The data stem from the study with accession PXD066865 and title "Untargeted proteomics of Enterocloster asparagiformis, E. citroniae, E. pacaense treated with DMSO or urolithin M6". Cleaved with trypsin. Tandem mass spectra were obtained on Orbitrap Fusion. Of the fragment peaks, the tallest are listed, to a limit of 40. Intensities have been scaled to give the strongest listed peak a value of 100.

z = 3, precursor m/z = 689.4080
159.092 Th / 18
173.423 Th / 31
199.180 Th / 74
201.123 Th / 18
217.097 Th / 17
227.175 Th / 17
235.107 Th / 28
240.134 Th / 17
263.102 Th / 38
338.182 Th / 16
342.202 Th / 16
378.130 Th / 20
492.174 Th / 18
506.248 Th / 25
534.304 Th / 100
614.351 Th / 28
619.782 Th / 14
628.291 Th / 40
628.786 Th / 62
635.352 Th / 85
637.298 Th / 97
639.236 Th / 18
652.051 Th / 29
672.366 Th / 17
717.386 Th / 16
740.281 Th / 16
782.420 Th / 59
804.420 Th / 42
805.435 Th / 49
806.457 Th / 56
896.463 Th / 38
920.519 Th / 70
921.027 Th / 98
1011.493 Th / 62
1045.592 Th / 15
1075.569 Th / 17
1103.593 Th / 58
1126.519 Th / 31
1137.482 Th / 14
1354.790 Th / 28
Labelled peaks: 199.180 = a2, 227.175 = b2, 342.202 = b3, 806.457 = y14 2+, 920.519 = y16 2+, 921.027 = y16 2+ isotope, 1045.592 = y9, 1354.790 = y12
Top candidate: LIDIEKPVITEKDNVLVK 90%
PTMs: none; Theoretical neutral mass: 2065.2035 Da; Mass error: -0.6 ppm; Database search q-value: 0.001